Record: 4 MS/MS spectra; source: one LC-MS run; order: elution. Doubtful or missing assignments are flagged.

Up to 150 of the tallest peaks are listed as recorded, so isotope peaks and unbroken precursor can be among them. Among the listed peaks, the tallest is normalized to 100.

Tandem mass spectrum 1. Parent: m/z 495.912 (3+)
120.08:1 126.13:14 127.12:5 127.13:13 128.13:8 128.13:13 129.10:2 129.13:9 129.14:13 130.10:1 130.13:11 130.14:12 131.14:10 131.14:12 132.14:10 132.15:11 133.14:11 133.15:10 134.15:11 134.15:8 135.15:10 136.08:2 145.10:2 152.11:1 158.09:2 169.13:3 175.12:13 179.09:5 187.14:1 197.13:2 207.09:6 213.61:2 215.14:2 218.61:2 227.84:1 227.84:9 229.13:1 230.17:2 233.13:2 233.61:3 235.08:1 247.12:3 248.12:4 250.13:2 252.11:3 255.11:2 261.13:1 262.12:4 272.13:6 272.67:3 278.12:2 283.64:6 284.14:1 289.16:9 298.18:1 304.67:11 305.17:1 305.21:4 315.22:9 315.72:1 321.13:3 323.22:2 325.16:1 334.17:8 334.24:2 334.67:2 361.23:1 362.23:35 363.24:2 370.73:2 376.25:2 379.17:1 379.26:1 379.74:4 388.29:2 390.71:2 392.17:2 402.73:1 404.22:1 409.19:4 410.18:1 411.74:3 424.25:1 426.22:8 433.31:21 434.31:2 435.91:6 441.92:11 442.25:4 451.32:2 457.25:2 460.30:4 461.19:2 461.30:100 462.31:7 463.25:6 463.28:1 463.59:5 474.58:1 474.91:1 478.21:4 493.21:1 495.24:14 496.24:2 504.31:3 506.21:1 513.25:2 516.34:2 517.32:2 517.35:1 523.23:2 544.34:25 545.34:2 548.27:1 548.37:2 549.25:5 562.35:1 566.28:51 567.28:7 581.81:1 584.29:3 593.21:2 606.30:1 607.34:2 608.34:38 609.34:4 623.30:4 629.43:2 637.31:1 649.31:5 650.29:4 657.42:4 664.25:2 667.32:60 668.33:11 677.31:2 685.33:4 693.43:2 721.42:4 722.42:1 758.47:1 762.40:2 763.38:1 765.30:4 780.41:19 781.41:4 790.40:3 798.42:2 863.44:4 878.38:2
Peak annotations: 175.12 (y1), 289.16 (y2), 426.22 (y3), 213.61 (y3^2+), 593.21 (y4), 664.25 (y5), 765.30 (y6), 878.38 (y7), 362.23 (b1), 461.30 (b2), 608.34 (b3), 721.42 (b4), 158.09 (y1-NH3), 272.13 (y2-NH3), 409.19 (y3-NH3), 248.12 (y4-H3PO4^2+), 566.28 (y5-H3PO4), 283.64 (y5-H3PO4^2+), 667.32 (y6-H3PO4), 334.17 (y6-H3PO4^2+), 780.41 (y7-H3PO4), 390.71 (y7-H3PO4^2+), 544.34 (b3-CH4SO), 657.42 (b4-CH4SO), 758.47 (b5-CH4SO), 334.24 (a1), 433.31 (a2), 693.43 (a4), 463.25 (precursor-H3PO4^3+), 474.58 (precursor-CH4SO^3+), 187.14 (internal IT-CO), 197.13 (internal IT-H2O), 215.14 (internal IT), 233.13 (internal M[+15.9949]I-CO), 252.11 (internal HN), 261.13 (internal M[+15.9949]I), 305.21 (cleaved tag), 126.13 (reporter ion), 127.12 (reporter ion), 127.13 (reporter ion), 128.13 (reporter ion), 128.13 (reporter ion), 129.13 (reporter ion), 129.14 (reporter ion), 130.13 (reporter ion), 130.14 (reporter ion), 131.14 (reporter ion), 131.14 (reporter ion), 132.14 (reporter ion), 132.15 (reporter ion), 133.14 (reporter ion), 133.15 (reporter ion), 134.15 (reporter ion), 134.15 (reporter ion), 135.15 (reporter ion), 284.14 (y5-H3PO4^2+ isotope), 334.67 (y6-H3PO4^2+ isotope), 363.24 (b1 isotope), 434.31 (a2 isotope), 462.31 (b2 isotope), 463.59 (precursor-H3PO4^3+ isotope), 474.91 (precursor-CH4SO^3+ isotope), 545.34 (b3-CH4SO isotope), 567.28 (y5-H3PO4 isotope), 609.34 (b3 isotope), 668.33 (y6-H3PO4 isotope), 722.42 (b4 isotope), 781.41 (y7-H3PO4 isotope)
Possible sequences:
1. [+304.2071]-GVM[+15.9949]ITAS[+79.9663]HNR, probability 99%
Modified residues: a TMTpro tag on the N-terminus, oxidation on M3 and phosphorylation on S7 | Calculated monoisotopic mass: 1484.7132 Da

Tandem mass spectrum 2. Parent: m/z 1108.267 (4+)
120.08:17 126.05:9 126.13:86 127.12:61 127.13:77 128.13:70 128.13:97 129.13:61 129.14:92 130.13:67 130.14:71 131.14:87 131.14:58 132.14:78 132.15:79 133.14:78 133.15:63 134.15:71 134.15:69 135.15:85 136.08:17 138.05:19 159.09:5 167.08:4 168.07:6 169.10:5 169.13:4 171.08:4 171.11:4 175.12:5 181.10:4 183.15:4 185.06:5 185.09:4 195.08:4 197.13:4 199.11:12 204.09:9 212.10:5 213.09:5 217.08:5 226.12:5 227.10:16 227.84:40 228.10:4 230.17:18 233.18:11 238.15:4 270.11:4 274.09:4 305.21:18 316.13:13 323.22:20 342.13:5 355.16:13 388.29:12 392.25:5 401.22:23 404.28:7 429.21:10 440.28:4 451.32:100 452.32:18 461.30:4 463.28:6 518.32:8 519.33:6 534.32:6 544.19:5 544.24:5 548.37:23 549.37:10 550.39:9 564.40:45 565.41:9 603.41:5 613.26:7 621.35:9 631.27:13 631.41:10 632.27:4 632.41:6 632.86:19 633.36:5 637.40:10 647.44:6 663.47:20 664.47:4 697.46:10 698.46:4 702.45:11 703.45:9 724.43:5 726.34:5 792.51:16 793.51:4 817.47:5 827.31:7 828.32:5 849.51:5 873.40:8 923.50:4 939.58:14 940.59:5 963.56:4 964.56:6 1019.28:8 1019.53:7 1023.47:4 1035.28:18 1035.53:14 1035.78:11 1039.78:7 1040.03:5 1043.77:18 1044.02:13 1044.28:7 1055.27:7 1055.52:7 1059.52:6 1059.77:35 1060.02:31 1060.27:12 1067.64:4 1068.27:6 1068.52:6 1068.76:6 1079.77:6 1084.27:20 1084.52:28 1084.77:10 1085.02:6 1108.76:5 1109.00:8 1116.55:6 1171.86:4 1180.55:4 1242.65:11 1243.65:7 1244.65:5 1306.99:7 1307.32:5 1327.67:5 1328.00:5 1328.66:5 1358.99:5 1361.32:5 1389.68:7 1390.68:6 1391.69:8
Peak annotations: no ion series assigned
Possible sequences: unassigned

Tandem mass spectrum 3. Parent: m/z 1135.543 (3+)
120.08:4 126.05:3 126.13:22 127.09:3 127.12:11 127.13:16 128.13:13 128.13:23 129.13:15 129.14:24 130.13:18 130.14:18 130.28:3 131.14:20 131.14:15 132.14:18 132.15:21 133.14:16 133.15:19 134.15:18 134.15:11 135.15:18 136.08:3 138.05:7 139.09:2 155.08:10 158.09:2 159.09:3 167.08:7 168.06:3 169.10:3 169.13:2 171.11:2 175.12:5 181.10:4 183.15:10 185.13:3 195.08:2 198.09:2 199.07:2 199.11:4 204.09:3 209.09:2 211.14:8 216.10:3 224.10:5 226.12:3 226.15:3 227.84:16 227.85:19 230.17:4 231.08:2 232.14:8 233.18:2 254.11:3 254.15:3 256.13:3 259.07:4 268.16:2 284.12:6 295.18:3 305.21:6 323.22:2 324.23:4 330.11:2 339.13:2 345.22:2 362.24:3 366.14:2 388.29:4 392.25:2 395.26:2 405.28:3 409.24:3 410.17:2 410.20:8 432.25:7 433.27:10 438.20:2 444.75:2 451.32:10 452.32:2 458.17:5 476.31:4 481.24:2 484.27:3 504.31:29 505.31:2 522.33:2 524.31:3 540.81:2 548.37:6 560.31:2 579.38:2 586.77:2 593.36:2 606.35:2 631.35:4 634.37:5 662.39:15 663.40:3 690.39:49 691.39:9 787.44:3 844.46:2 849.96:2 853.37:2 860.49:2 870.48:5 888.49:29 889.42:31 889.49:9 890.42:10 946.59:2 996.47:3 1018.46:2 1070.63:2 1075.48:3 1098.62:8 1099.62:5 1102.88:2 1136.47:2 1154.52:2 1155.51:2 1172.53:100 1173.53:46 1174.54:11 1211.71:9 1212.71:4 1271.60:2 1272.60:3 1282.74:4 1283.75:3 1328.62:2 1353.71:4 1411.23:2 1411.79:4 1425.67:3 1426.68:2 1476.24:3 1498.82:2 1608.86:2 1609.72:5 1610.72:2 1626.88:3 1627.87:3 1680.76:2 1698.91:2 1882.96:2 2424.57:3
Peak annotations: 175.12 (y1), 232.14 (y2), 345.22 (y3), 432.25 (y4), 889.42 (y8), 1018.46 (y9), 1075.48 (y10), 1172.53 (y11), 586.77 (y11^2+), 1271.60 (y12), 1328.62 (y13), 1425.67 (y14), 362.24 (b1), 433.27 (b2), 504.31 (b3), 690.39 (b4), 787.44 (b5), 888.49 (b6), 1098.62 (b8), 1211.71 (b9), 1282.74 (b10), 1411.79 (b11), 1498.82 (b12), 1626.88 (b13), 158.09 (y1-NH3), 1154.52 (y11-H2O), 1155.51 (y11-NH3), 1609.72 (y16-H3PO4), 1680.76 (y17-H3PO4), 870.48 (b6-H2O), 1608.86 (b13-H2O), 405.28 (a2), 476.31 (a3), 662.39 (a4), 860.49 (a6), 1070.63 (a8), 1102.88 (precursor-H3PO4^3+), 127.09 (internal PG-CO), 155.08 (internal PG), 171.11 (internal LG), 181.10 (internal PT-H2O), 183.15 (internal PI-CO), 185.13 (internal LA), 198.09 (internal SQ-H2O), 199.11 (internal PT), 211.14 (internal PI), 216.10 (internal SQ), 254.15 (internal PGV), 284.12 (internal PGE), 324.23 (internal PIL), 395.26 (internal PILA), 409.24 (internal PTPI), 458.17 (internal EPC[+57.0215]A), 522.33 (internal PTPIL), 524.31 (internal PILAE), 593.36 (internal PTPILA), 159.09 (Imm-W), 305.21 (cleaved tag), 126.13 (reporter ion), 127.12 (reporter ion), 127.13 (reporter ion), 128.13 (reporter ion), 128.13 (reporter ion), 129.13 (reporter ion), 129.14 (reporter ion), 130.13 (reporter ion), 130.14 (reporter ion), 131.14 (reporter ion), 131.14 (reporter ion), 132.14 (reporter ion), 132.15 (reporter ion), 133.14 (reporter ion), 133.15 (reporter ion), 134.15 (reporter ion), 134.15 (reporter ion), 135.15 (reporter ion), 505.31 (b3 isotope), 663.40 (a4 isotope), 691.39 (b4 isotope), 889.49 (b6 isotope), 890.42 (y8 isotope), 1099.62 (b8 isotope), 1173.53 (y11 isotope), 1174.54 (y11 2nd isotope), 1212.71 (b9 isotope), 1272.60 (y12 isotope), 1283.75 (b10 isotope), 1426.68 (y14 isotope), 1610.72 (y16-H3PO4 isotope), 1627.87 (b13 isotope)
Possible sequences:
1. [+304.2071]-GAAWPTPILAESQADS[+79.9663]PGVPGEPC[+57.0215]AQ[+0.9840]SLGR, probability 90%
Modified residues: a TMTpro tag on the N-terminus, phosphorylation on S16, carbamidomethylation on C24 and deamidation on Q26 | Calculated monoisotopic mass: 3403.6080 Da

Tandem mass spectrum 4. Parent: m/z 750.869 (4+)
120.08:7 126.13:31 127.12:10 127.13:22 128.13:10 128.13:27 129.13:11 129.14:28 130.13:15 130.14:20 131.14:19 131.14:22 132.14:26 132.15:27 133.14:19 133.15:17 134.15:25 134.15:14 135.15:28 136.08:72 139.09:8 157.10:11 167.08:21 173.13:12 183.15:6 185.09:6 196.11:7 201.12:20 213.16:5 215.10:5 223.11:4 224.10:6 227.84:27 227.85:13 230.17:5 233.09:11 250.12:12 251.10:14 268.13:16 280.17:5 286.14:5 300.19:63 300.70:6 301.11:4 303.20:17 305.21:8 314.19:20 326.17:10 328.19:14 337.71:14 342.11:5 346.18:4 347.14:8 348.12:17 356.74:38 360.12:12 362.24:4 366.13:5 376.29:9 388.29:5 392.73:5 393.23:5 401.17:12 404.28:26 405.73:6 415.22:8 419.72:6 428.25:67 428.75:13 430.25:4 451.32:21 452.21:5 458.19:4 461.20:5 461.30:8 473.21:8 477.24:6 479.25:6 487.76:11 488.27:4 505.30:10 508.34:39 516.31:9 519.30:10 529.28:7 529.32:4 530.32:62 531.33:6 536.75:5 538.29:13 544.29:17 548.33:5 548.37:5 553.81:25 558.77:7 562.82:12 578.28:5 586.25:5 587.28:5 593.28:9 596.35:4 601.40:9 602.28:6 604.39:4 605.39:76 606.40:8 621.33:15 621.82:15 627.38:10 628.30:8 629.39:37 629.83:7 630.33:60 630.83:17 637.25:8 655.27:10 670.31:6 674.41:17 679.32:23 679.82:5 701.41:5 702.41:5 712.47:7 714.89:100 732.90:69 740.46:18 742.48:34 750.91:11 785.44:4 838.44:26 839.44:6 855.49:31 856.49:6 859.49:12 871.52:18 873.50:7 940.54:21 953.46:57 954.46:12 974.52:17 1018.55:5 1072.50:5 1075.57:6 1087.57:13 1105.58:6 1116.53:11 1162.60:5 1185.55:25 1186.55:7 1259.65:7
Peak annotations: 451.32 (y1), 508.34 (y2), 605.39 (y3), 303.20 (y3^2+), 1072.50 (y7), 536.75 (y7^2+), 587.28 (y8^2+), 679.32 (y10^2+), 404.28 (b1), 461.30 (b2), 628.30 (b3), 838.44 (b5), 953.46 (b6), 1116.53 (b7), 674.41 (y4-H3PO4), 337.71 (y4-H3PO4^2+), 859.49 (y6-H3PO4), 430.25 (y6-H3PO4^2+), 974.52 (y7-H3PO4), 487.76 (y7-H3PO4^2+), 1075.57 (y8-H3PO4), 538.29 (y8-H3PO4^2+), 1162.60 (y9-H3PO4), 1259.65 (y10-H3PO4), 630.33 (y10-H3PO4^2+), 670.31 (y10-H2O^2+), 530.32 (b3-H3PO4), 627.38 (b4-H3PO4), 740.46 (b5-H3PO4), 855.49 (b6-H3PO4), 1018.55 (b7-H3PO4), 1105.58 (b8-H3PO4), 1185.55 (b8-H2O), 376.29 (a1), 157.10 (internal PS-CO), 167.08 (internal PS-H2O), 173.13 (internal SL-CO), 185.09 (internal PS), 201.12 (internal SL), 213.16 (internal LV), 215.10 (internal VD), 223.11 (internal YS-CO), 233.09 (internal YS-H2O), 251.10 (internal YS), 268.13 (internal PST-H2O), 286.14 (internal PST), 301.11 (internal N[+0.9840]GQ), 326.17 (internal PLD), 328.19 (internal LVD), 348.12 (internal DYS-H2O), 366.13 (internal DYS), 401.17 (internal PSTN[+0.9840]), 415.22 (internal SLVD), 458.19 (internal PSTN[+0.9840]G), 586.25 (internal PSTN[+0.9840]GQ), 136.08 (Imm-Y), 305.21 (cleaved tag), 126.13 (reporter ion), 127.12 (reporter ion), 127.13 (reporter ion), 128.13 (reporter ion), 128.13 (reporter ion), 129.13 (reporter ion), 129.14 (reporter ion), 130.13 (reporter ion), 130.14 (reporter ion), 131.14 (reporter ion), 131.14 (reporter ion), 132.14 (reporter ion), 132.15 (reporter ion), 133.14 (reporter ion), 133.15 (reporter ion), 134.15 (reporter ion), 134.15 (reporter ion), 135.15 (reporter ion), 488.27 (y7-H3PO4^2+ isotope), 531.33 (b3-H3PO4 isotope), 606.40 (y3 isotope), 630.83 (y10-H3PO4^2+ isotope), 679.82 (y10^2+ isotope), 839.44 (b5 isotope), 856.49 (b6-H3PO4 isotope), 954.46 (b6 isotope), 1186.55 (b8-H2O isotope)
Possible sequences:
1. [+304.2071]-VGS[+79.9663]PLDYSLVDLPSTN[+0.9840]GQS[+79.9663]PGK[+304.2071], probability 90%
Modified residues: a TMTpro tag on the N-terminus, phosphorylation on S3, deamidation on N16, phosphorylation on S19 and a TMTpro tag on K22 | Calculated monoisotopic mass: 2999.4427 Da

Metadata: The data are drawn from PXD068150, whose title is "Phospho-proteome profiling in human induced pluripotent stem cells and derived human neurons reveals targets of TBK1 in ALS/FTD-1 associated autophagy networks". The sample was taken from Homo sapiens. Protease: trypsin. Fragmentation by HCD.